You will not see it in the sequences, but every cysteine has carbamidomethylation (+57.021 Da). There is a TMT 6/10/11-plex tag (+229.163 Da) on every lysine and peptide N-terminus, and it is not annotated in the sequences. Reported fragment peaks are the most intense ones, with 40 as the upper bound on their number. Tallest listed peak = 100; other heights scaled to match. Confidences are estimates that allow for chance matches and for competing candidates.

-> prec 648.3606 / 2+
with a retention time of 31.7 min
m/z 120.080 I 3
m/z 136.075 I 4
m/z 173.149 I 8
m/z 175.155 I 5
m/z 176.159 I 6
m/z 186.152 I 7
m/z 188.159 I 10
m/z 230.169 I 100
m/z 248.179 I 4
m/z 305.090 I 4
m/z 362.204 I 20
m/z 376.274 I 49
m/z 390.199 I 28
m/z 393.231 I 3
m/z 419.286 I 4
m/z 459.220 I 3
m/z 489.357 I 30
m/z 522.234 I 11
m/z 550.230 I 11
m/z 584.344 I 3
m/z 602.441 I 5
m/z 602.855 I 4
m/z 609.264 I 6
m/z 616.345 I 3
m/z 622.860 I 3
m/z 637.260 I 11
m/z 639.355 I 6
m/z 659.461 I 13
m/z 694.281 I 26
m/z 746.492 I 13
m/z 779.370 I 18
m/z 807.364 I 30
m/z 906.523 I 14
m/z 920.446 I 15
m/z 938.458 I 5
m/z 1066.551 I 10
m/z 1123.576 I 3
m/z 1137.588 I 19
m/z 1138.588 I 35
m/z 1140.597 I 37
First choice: CCSGILK
ID confidence: 0.99
Mods: only the fixed ones | Precursor error: -5.9 ppm | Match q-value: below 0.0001 | Source protein: Bromodomain-containing protein 4 (Brd4, Q9ESU6) | Protein positions: 357-363 | Taxon: Mus musculus | Observed mass: 1294.707 Da
Marked peaks:
- 230.169: whole tag
- 376.274: y1
- 489.357: y2
- 807.364: b5
- 390.199: b1
- 694.281: b4
- 362.204: a1
- 779.370: a5
- 920.446: b6
- 906.523: y6
- 659.461: y4
- 746.492: y5
- 637.260: b3
- 522.234: a2
- 550.230: b2
- 609.264: a3
- 639.355: prec-H2O 2+
- 602.441: y3
- 305.090: int. CSG

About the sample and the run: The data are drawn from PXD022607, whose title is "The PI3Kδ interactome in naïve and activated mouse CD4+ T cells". Sample organism: Mus musculus. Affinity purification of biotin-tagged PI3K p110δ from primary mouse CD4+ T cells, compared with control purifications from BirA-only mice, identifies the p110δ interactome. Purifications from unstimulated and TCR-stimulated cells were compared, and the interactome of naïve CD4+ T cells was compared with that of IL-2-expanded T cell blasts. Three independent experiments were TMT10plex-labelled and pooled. Sample conditions: material: CD4+ T cell blasts; extract: streptavidin affinity purification; mixed: p110δ-AviTag vs control pull-down, unstimulated vs TCR-stimulated. Peptides were generated by digestion with trypsin. Run on Q Exactive Plus, fragmented with HCD.